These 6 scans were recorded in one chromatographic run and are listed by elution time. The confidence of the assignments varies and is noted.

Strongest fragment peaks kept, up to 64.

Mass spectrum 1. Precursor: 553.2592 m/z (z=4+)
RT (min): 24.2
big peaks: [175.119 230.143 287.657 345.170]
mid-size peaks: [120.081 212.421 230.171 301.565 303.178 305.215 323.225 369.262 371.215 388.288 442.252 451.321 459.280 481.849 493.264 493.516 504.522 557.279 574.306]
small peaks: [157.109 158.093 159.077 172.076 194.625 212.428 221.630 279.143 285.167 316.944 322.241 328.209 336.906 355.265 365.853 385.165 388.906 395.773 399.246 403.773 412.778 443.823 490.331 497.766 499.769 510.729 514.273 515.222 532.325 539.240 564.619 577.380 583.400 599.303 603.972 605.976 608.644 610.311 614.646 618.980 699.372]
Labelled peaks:
175.119	y(1)
194.625	y(3)²⁺
459.280	y(4)
230.143	y(4)²⁺
574.306	y(5)
287.657	y(5)²⁺
345.170	y(6)²⁺
369.262	b(1)²⁺
157.109	y(1)-H2O
158.093	y(1)-NH3
371.215	y(3)-NH3
442.252	y(4)-NH3
221.630	y(4)-NH3²⁺
557.279	y(5)-NH3
279.143	y(5)-NH3²⁺
510.729	y(9)-H3PO4²⁺
403.773	b(2)-H3PO4²⁺
285.167	int(AGR)
120.081	immonium F
305.215	tag ion
Plausible peptides: {"[TMTpro]-K[TMTpro]S[Phospho]STS[Phospho]FDDDAGRR": 0.40, "[TMTpro]-K[TMTpro]SS[Phospho]TS[Phospho]FDDDAGRR": 0.25, "[TMTpro]-K[TMTpro]SST[Phospho]S[Phospho]FDDDAGRR": 0.20, "[TMTpro]-K[TMTpro]S[Phospho]S[Phospho]TSFDDDAGRR": 0.05}
Localization is not certain.
Measured neutral mass: 2209.008 Da

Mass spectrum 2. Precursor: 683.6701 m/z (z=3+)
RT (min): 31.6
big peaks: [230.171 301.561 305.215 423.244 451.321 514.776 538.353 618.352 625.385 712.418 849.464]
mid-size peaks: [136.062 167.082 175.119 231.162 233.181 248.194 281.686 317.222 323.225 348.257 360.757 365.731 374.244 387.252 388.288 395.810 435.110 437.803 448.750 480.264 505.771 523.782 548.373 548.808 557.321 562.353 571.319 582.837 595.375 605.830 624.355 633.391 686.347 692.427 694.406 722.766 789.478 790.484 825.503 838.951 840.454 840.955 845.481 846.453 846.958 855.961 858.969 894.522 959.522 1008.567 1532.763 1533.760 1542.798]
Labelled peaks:
451.321	y(1)
538.353	y(2)
625.385	y(3)
712.418	y(4)
825.503	y(5)
231.162	b(1)²⁺
281.686	b(2)²⁺
694.406	y(4)-H2O
894.522	y(6)-H3PO4
1008.567	y(7)-H3PO4
365.731	b(4)-H3PO4²⁺
845.481	b(5)-H3PO4
423.244	b(5)-H3PO4²⁺
959.522	b(6)-H3PO4
480.264	b(6)-H3PO4²⁺
305.215	tag ion
Plausible peptides: {"[TMTpro]-RTVS[Phospho]DNS[Phospho]LSSSK[TMTpro]": 0.95}
Intensity explained: 38%
Measured neutral mass: 2047.988 Da

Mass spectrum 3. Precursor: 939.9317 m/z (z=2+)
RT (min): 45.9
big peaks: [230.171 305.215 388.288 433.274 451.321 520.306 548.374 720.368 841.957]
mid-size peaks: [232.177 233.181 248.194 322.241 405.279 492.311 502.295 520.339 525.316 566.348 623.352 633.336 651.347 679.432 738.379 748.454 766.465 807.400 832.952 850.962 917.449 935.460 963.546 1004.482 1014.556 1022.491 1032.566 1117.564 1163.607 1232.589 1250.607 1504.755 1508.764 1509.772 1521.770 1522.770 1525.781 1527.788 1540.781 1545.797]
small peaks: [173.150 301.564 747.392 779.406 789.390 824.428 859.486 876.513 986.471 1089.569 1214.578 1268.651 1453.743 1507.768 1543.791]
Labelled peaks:
451.321	y(1)
566.348	y(2)
679.432	y(3)
433.274	b(1)
520.306	b(2)
651.347	b(3)
748.454	y(4)-H3PO4
876.513	y(5)-H3PO4
963.546	y(6)-H3PO4
502.295	b(2)-H2O
633.336	b(3)-H2O
720.368	b(4)-H3PO4
807.400	b(5)-H3PO4
935.460	b(6)-H3PO4
405.279	a(1)
492.311	a(2)
623.352	a(3)
305.215	tag ion
Plausible peptides: {"[TMTpro]-QSMS[Phospho]SQS[Phospho]LDK[TMTpro]": 0.55, "[TMTpro]-QSMSS[Phospho]QS[Phospho]LDK[TMTpro]": 0.40}
Localization is not certain.
Measured neutral mass: 1877.849 Da

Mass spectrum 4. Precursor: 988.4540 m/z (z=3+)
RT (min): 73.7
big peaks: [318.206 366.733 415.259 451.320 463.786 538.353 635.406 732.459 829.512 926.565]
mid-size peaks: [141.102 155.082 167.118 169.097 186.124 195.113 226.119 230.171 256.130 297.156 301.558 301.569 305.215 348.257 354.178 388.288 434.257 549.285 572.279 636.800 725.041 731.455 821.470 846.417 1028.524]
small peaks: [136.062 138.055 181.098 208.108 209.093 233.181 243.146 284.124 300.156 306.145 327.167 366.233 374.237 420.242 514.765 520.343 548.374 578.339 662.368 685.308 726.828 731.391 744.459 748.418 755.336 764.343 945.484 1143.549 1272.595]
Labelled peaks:
451.320	y(1)
538.353	y(2)
635.406	y(3)
318.206	y(3)²⁺
732.459	y(4)
366.733	y(4)²⁺
829.512	y(5)
415.259	y(5)²⁺
926.565	y(6)
463.786	y(6)²⁺
434.257	b(1)
549.285	b(2)
662.368	b(3)
520.343	y(2)-H2O
731.391	b(4)-H3PO4
846.417	b(5)-H3PO4
945.484	b(6)-H3PO4
141.102	int(PA-CO)
155.082	int(GP)
167.118	int(PP-CO)
169.097	int(PA)
195.113	int(PP)
226.119	int(QP)
256.130	int(TGP)
297.156	int(PAQ)
327.167	int(TGPA)
354.178	int(GPAQ)
305.215	tag ion
Plausible peptides: {"[TMTpro]-EDLS[Phospho]DVT[Phospho]DEDTGPAQPPPPSK[TMTpro]": 0.50, "[TMTpro]-EDLS[Phospho]DVTDEDT[Phospho]GPAQPPPPSK[TMTpro]": 0.45}
Localization is not certain.
Measured neutral mass: 2962.340 Da

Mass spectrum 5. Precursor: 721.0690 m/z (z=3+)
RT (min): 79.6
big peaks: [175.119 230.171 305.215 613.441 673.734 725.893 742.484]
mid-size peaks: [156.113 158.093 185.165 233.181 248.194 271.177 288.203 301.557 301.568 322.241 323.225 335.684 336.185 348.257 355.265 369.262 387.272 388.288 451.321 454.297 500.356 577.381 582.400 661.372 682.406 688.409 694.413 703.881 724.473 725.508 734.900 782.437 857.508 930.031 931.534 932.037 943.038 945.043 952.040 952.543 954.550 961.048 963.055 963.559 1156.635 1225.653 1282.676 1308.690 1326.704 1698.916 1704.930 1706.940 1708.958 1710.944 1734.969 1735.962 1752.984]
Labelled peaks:
175.119	y(1)
288.203	y(2)
387.272	y(3)
500.356	y(4)
613.441	y(5)
742.484	y(6)
857.508	y(7)
1156.635	y(10)
369.262	b(1)²⁺
158.093	y(1)-NH3
271.177	y(2)-NH3
724.473	y(6)-H2O
1225.653	y(11)-H3PO4
1326.704	y(12)-H3PO4
454.297	b(3)-H3PO4²⁺
661.372	b(7)-H3PO4²⁺
725.893	b(8)-H3PO4²⁺
782.437	b(9)-H3PO4²⁺
688.409	p-H3PO4³⁺
305.215	tag ion
Plausible peptides: {"[TMTpro]-K[TMTpro]TS[Phospho]GNQDEILVIR": 0.98}
Intensity explained: 46%
Measured neutral mass: 2160.185 Da

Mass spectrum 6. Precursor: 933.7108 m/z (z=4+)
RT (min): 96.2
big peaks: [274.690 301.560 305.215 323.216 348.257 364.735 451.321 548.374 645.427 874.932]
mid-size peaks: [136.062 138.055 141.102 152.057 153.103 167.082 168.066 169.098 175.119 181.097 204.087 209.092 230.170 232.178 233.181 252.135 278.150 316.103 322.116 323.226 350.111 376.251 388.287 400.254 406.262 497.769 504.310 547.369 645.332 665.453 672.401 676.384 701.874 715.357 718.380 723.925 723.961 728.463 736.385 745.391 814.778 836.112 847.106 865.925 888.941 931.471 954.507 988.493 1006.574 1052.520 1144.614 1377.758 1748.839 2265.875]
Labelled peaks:
451.321	y(1)
548.374	y(2)
274.690	y(2)²⁺
645.427	y(3)
323.216	y(3)²⁺
497.769	y(6)²⁺
954.507	b(6)
645.332	b(9)²⁺
701.874	b(10)²⁺
745.391	b(11)²⁺
1748.839	b(14)
874.932	b(14)²⁺
931.471	b(15)²⁺
988.493	b(17)²⁺
1052.520	b(18)²⁺
728.463	y(4)-H3PO4
364.735	y(4)-H3PO4²⁺
400.254	y(5)-H3PO4²⁺
736.385	b(11)-H2O²⁺
865.925	b(14)-H2O²⁺
141.102	int(PA-CO)
169.098	int(PA)
350.111	int(PAT[Phospho])
305.215	tag ion
Plausible peptides: {"[TMTpro]-GSHRPDYTALSSGDIGGQTGVDFDPAT[Phospho]PPK[TMTpro]": 0.90}
Intensity explained: 58%
Measured neutral mass: 3730.814 Da

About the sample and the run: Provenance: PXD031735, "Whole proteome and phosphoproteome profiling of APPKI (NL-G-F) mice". Organism of origin: Mus musculus. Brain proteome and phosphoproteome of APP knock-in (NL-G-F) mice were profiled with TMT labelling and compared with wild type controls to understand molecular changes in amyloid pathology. Brains lysed, digested, labeled with 16 TMT tags and pooled; basic pH RP fractionation, 95% phosphopeptide enrichment and 5% whole proteome; nano-LC 2.5 h (proteome) or 4 h (phospho) gradient on Q Exactive HF. Sample conditions: material: brain. Digestion was done with trypsin. Fragment spectra were generated by HCD and measured on Q Exactive HF.